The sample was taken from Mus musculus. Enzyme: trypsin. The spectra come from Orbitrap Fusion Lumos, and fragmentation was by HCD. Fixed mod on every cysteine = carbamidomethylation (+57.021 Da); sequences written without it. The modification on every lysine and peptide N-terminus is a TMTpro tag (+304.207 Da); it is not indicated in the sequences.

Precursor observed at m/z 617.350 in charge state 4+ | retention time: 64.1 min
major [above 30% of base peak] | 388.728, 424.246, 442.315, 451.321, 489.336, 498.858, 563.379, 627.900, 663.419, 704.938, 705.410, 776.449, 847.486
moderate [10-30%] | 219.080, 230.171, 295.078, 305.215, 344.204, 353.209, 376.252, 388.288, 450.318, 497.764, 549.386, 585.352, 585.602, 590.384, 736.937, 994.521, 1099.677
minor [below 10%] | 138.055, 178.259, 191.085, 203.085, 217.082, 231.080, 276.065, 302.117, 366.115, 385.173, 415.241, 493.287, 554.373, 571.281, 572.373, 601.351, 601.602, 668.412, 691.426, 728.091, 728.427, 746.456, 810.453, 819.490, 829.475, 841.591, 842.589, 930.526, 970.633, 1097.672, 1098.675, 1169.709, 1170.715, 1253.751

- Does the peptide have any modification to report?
  Yes. What should be reported: oxidation on M7 and oxidation on M8.

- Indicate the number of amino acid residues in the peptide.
  Peptide length = 14 residues.

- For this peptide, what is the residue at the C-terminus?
  Lysine (K)

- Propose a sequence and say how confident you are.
  AITDAAM(ox)M(ox)AEELKK (0.99)

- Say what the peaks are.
  internal-AM(ox)-CO at 191.09 | internal-TD at 217.08 | internal-AM(ox) at 219.08 | internal-M(ox)M(ox) at 295.08 | cleaved tag at 305.22 | internal-AM(ox)M(ox) at 366.12 | b1 at 376.25 | y2(2+) at 442.32 | y1 at 451.32 | b2 at 489.34 | y3(2+) at 498.86 | y4-H2O(2+) at 554.37 | y4(2+) at 563.38 | b3-H2O at 572.37 | b3 at 590.38 | precursor-CH4SO(4+) at 601.35 | precursor-CH4SO(4+) iso1 at 601.60 | y5(2+) at 627.90 | y6(2+) at 663.42 | y7-CH4SO(2+) at 704.94 | b4 at 705.41 | y7-NH3(2+) at 728.43 | y7(2+) at 736.94 | b5 at 776.45 | y8(2+) at 810.45 | a6 at 819.49 | b6-H2O at 829.48 | b6 at 847.49 | b7-CH4SO at 930.53 | b7 at 994.52

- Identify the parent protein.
  Myosin-2 (Myh2, G3UW82), residues 1765 to 1778; the same sequence is also encoded elsewhere (other genes: 8).